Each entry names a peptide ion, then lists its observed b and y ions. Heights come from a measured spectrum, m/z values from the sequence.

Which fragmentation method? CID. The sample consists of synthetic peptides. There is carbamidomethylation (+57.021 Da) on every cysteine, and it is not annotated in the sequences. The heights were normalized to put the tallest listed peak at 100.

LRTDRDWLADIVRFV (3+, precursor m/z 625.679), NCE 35
265.155	5	y2
270.192	6	b2
321.688	17	b5²⁺
371.240	4	b3
379.201	100	b6²⁺
421.256	5	y3
466.782	2	y8²⁺
472.241	12	b7²⁺
486.267	51	b4
520.324	26	y4
528.783	23	b8²⁺
559.821	6	y9²⁺
564.301	27	b9²⁺
617.335	17	y10²⁺
633.408	74	y5
642.368	2	b5
678.357	29	b11²⁺
695.385	55	y11²⁺
727.891	20	b12²⁺
748.435	37	y6
752.899	9	y12²⁺
757.395	23	b6
803.423	46	y13²⁺
819.472	44	y7
879.476	5	b14²⁺
932.556	10	y8
1118.636	32	y9
1233.663	2	y10

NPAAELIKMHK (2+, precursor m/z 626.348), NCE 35
212.103	20	b2
283.140	23	b3
284.172	17	y2
354.177	17	b4
385.241	4	y6²⁺
415.212	44	y3
419.245	3	b8²⁺
449.763	5	y7²⁺
483.220	29	b5
484.765	9	b9²⁺
485.281	11	y8²⁺
520.800	39	y9²⁺
543.307	51	y4
553.295	45	b10²⁺
569.326	65	y10²⁺
596.304	87	b6
656.391	44	y5
709.388	48	b7
769.475	37	y6
837.483	15	b8
898.518	56	y7
968.523	44	b9
969.555	100	y8
1040.592	15	y9
1105.582	51	b10

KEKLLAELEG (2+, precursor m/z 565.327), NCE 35
205.082	6	y2
258.145	4	b2
318.166	14	y3
342.226	3	b6²⁺
386.240	7	b3
406.747	5	b7²⁺
447.209	5	y4
463.289	27	b8²⁺
499.324	12	b4
501.279	2	y9²⁺
518.246	23	y5
527.811	100	b9²⁺
612.408	38	b5
631.330	5	y6
683.445	36	b6
744.414	5	y7
812.488	54	b7
872.509	9	y8
925.572	64	b8
1001.551	22	y9

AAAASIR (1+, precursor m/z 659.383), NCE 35
214.119	48	b3
285.156	58	b4
288.203	60	y2
372.188	100	b5
375.235	42	y3
446.272	52	y4
485.272	34	b6
517.309	60	y5
588.346	20	y6

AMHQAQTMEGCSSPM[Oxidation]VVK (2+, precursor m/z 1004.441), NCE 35
340.144	6	b3
345.250	4	y3
468.202	15	b4
539.240	15	b5
589.338	19	y5
667.298	21	b6
676.370	9	y6
763.402	15	y7
768.346	17	b7
770.844	4	y14²⁺
834.873	6	y15²⁺
881.854	23	b16²⁺
899.386	26	b8
903.403	100	y16²⁺
923.432	9	y8
931.389	17	b17²⁺
968.923	21	y17²⁺
980.454	47	y9
1028.429	34	b9
1085.450	4	b10
1109.497	34	y10
1240.537	32	y11
1245.481	13	b11
1332.513	11	b12
1341.585	53	y12
1419.545	25	b13
1469.643	21	y13
1516.598	4	b14
1540.680	42	y14
1663.633	4	b15
1668.739	28	y15
1762.702	9	b16
1805.798	4	y16
1861.770	2	b17

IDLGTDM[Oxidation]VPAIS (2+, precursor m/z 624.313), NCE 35
219.134	14	y2
229.118	5	b2
387.224	73	y4
486.292	14	y5
500.271	18	b5
615.298	73	b6
748.355	14	y7
762.334	18	b7
861.402	95	b8
906.424	5	y9
1029.492	100	b10
1142.576	9	b11

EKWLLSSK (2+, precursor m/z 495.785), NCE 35
321.177	30	y3
431.263	30	y7²⁺
434.261	30	y4
444.224	10	b3
547.345	30	y5
733.424	100	y6

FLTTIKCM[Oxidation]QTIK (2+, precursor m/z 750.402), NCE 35
260.197	5	y2
261.160	15	b2
361.245	7	y3
362.207	10	b3
462.736	5	y7²⁺
463.255	10	b4
489.303	5	y4
519.278	8	y8²⁺
570.283	22	b9²⁺
576.339	15	b5
620.807	85	b10²⁺
636.339	17	y5
676.867	22	y11²⁺
677.349	17	b11²⁺
704.434	8	b6
796.369	75	y6
864.465	7	b7
924.464	100	y7
1011.500	5	b8
1037.548	22	y8
1138.596	15	y9
1139.559	20	b9
1239.644	20	y10
1240.606	18	b10
1353.691	15	b11